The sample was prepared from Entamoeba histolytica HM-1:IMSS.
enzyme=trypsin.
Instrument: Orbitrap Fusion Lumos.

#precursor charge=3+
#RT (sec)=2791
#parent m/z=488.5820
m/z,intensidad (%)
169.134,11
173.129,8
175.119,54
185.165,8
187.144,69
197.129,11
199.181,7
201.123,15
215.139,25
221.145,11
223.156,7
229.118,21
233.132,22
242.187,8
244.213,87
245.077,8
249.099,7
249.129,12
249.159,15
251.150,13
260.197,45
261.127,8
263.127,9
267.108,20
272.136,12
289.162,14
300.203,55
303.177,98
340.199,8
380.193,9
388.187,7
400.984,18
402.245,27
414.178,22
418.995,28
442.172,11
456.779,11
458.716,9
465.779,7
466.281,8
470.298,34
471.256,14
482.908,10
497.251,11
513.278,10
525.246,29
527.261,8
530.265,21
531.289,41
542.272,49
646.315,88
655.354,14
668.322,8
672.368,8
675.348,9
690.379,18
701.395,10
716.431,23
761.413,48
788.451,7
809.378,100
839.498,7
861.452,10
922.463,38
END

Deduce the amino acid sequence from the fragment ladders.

Given a precursor m/z of 488.5820 and a charge of 3+, the neutral mass equals 1462.724 Da.

Starting from water plus a proton (19.018), the y series reads from the C-terminus:
y1 175.119: +156.101 = R
y2 289.162: +114.043 = N
y3 402.245: +113.083 = L/I
y4 531.289: +129.044 = E
y5 646.315: +115.026 = D
y6 809.378: +163.063 = Y
y7 922.463: +113.085 = L/I
Last y ion to whole peptide (MH+): 541.27 = a gap, left open

b ladder (N-terminus first), start = proton (1.007):
b? 542.272: +541.265 = a gap, left open
b? 655.354: +113.082 = L/I

Putting the steps together: [541.265]LYDELNR. This is not a full sequence. L is written for L/I.

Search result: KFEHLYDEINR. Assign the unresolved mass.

Gap 541.265 -> KFEH (541.265)
Total: 1462.720 Da calculated, 1462.724 Da from the precursor.

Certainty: 99%
Interpreted peaks:
* 175.119 = y1
* 289.162 = y2
* 402.245 = y3
* 531.289 = y4
* 646.315 = y5
* 809.378 = y6
* 922.463 = y7
* 530.265 = y8^2
* 668.322 = y10^2
* 542.272 = b4
* 655.354 = b5
* 272.136 = y2-NH3
* 513.278 = y4-H2O
* 388.187 = b3-NH3
* 525.246 = b4-NH3
* 263.127 = b4-NH3^2
* 458.716 = b7-NH3^2
* 482.908 = parent-NH3^3
* 380.193 = internal EHL
* 414.178 = internal FEH
* 527.261 = internal FEHL